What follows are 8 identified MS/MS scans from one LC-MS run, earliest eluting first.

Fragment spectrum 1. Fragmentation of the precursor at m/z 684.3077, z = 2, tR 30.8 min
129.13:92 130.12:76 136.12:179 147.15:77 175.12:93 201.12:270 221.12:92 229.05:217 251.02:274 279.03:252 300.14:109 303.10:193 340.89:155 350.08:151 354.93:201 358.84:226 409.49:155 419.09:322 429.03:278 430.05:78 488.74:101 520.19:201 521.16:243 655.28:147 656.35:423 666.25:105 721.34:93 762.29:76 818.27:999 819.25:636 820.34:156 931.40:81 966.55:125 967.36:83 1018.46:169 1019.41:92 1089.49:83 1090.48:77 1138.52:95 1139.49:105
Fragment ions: imm. Y (136.12), y1+ (175.12), a2+ (251.02), b2+ (279.03), y2+ (303.10), b3+ (350.08), b4-H2O+ (419.09), y6+ (721.34), y7+ (818.27), y7+ 13C (819.25), y8+ (931.40), y9+ (1018.46), y9+ 13C (1019.41), y10+ (1089.49)
Candidate sequences:
* DYASLPSESDQR - 0.99
Error: +0.6 ppm
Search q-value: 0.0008

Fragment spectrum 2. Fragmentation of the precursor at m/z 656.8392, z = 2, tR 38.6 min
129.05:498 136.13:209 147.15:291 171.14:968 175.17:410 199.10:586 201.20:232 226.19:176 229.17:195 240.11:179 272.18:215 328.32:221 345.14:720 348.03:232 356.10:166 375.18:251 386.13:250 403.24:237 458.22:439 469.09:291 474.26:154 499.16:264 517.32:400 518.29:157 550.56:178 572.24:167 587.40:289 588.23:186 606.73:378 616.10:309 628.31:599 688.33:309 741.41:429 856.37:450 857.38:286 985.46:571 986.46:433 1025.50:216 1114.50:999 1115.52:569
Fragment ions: a2+ (171.14), y1+ (175.17), b2+ (199.10), y2+ (272.18), b3+ (328.32), y3+ (386.13), y4+ (499.16), b5+ (572.24), y5+ (628.31), y6+ (741.41), y7+ (856.37), y7+ 13C (857.38), y8+ (985.46), y8+ 13C (986.46), y9+ (1114.50), y9+ 13C (1115.52)
Candidate sequences:
* VVEEDIEINPR - 0.99
Error: -2.4 ppm
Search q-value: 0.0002

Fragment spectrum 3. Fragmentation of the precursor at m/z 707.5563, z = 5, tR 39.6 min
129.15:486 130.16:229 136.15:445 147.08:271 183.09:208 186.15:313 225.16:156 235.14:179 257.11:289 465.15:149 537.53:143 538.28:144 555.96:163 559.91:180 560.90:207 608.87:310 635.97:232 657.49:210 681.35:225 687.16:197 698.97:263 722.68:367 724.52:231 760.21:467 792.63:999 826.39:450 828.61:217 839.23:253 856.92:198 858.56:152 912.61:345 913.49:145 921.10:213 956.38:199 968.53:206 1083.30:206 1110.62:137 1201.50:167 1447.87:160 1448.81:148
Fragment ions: y1-H2O+ or b3++ (129.15), imm. Y (136.15), y1+ (147.08), b2+ (186.15), b3+ (257.11), y21+++ (722.68), y13++ (724.52), y22+++ or y14++ (760.21), y7+ (826.39), y17++ (912.61), y21++ (1083.30), y13+ (1447.87), y13+ 13C (1448.81)
Candidate sequences:
* NAAYGQGGGPDGNPLGGVQPHAAPGNESHPVLEKLK - 0.90
Error: +0.1 ppm
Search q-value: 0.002

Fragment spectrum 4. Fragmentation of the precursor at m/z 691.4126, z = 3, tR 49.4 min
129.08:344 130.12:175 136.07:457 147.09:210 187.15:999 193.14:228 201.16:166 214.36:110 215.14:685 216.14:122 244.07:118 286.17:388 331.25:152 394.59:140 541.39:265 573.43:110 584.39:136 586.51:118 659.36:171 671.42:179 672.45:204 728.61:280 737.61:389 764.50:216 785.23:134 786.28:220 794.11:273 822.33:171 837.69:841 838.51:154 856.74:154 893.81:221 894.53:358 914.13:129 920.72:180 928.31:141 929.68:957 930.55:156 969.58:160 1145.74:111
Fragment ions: y1-H2O+ (129.08), y1+ (147.09), a2+ (187.15), y2-NH3+ (201.16), b2+ (215.14), b3+ (286.17), y3+ (331.25), y5+ (541.39), y11++ (573.43), y14-H2O++ (728.61), y14++ (737.61), y15++ (794.11), y16++ (837.69), y17++ (894.53), y18-H2O++ (920.72), b18++ (928.31), y18++ (929.68), y11+ (1145.74)
Candidate sequences:
* TLALSIATRPPATHTPLLAK - 0.99
Error: +0.3 ppm
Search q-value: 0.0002

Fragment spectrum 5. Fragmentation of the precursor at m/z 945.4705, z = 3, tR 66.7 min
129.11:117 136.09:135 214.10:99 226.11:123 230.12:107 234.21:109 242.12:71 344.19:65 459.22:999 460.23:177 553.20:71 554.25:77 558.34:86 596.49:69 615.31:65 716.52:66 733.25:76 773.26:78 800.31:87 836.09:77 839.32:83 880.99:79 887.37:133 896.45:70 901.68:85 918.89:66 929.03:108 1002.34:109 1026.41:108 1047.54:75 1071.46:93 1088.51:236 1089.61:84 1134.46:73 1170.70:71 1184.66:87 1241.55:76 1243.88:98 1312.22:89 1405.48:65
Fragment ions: y1-H2O+ (129.11), imm. Y (136.09), a2+ (214.10), y4++ (230.12), y2+ (234.21), b2+ (242.12), y3-H2O+ (344.19), y4+ (459.22), y4+ 13C (460.23), b5-NH3+ (553.20), y5+ (558.34), b6+ (733.25), b7-NH3+ (773.26), y7+ (800.31), b8+ or y8+ (887.37), b10+ (1071.46), y10+ (1088.51), y10+ 13C (1089.61), b11+ (1184.66), b12+ (1241.55)
Candidate sequences:
* QLVNDYGPPSLGYTQISNSNQVPQSK - 0.90
Error: +0.5 ppm
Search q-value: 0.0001

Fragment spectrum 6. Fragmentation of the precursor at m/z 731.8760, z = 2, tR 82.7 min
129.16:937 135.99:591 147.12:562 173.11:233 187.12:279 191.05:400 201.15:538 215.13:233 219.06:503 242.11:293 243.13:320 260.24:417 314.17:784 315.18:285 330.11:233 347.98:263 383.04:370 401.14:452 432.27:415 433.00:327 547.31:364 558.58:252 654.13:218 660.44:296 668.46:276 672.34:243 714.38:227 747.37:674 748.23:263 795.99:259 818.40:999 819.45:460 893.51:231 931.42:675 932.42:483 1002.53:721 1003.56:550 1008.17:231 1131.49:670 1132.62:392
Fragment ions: y1-H2O+ (129.16), y1+ (147.12), a2+ (191.05), b2-H2O+ (201.15), b2+ (219.06), y2-H2O+ (242.11), y2+ (260.24), b3-H2O+ (314.17), y4+ (432.27), y5+ (547.31), y6+ (660.44), y7+ (747.37), y7+ 13C (748.23), y8+ (818.40), y8+ 13C (819.45), y9+ (931.42), y9+ 13C (932.42), y10+ (1002.53), y10+ 13C (1003.56), y11+ (1131.49), y11+ 13C (1132.62)
Candidate sequences:
* MSIEALASLDGDLK - 0.99
Error: -0.7 ppm
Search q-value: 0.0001

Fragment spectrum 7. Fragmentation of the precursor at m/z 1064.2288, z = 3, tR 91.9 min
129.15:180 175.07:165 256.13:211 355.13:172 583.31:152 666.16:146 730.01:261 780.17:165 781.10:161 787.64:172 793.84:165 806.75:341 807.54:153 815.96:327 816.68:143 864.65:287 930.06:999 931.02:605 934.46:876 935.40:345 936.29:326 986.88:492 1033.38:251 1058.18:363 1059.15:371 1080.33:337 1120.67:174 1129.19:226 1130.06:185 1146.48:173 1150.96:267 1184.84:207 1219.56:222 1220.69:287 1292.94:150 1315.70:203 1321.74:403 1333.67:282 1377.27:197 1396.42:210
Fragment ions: y1+ (175.07), b3+ (256.13), b4+ (355.13), b14++ (730.01), b16++ (815.96), b18++ (930.06), y7+ (934.46), y7+ 13C (935.40), b19++ (986.88), y8+ (1033.38), precursor-H2O+++ (1058.18), b21++ (1129.19), y9+ (1219.56), y10-NH3+ (1315.70), b13+ (1321.74)
Candidate sequences:
* [Acetyl]-AAAVVTSRPIQNAHTALDLWVPEYQEIR - 0.90
Error: +2.3 ppm
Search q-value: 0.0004

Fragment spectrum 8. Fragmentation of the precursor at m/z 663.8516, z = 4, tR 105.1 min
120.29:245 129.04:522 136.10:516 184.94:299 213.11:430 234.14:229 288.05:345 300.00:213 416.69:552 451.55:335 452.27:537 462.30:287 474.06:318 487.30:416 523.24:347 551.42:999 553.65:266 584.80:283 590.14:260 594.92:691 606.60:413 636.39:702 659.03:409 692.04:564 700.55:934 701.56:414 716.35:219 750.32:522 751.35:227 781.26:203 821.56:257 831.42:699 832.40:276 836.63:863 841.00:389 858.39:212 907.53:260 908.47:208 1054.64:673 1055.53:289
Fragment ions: imm. F (120.29), y1-H2O+ (129.04), y2+ (234.14), b8++ (416.69), y4+ (452.27), b10++ (487.30), y5+ (523.24), b11++ (551.42), b12++ (594.92), b18+++ (606.60), y6+ (636.39), b14-H2O++ (692.04), b7+ (716.35), b15++ (750.32), b8+ (831.42), b8+ 13C (832.40), y8+ (836.63), y9+ (907.53), y10+ (1054.64), y10+ 13C (1055.53)
Candidate sequences:
* HGIHTAVDAAQSPDVVFASILAAFSK - 0.99
Error: +2.5 ppm
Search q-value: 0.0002

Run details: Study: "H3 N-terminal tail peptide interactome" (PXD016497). Sample origin: Xenopus laevis. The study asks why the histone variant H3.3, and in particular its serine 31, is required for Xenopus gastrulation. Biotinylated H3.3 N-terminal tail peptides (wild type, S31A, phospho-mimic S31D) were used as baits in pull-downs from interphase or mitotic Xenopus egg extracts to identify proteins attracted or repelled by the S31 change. Conditions of this sample: material: egg extract; extract: biotinylated H3.3 N-terminal tail peptide pull-down, streptavidin beads. For digestion, trypsin was used. Spectra were acquired by HCD fragmentation; the instrument was Orbitrap Fusion. Fragment masses are of low resolution, good to about 0.5 m/z.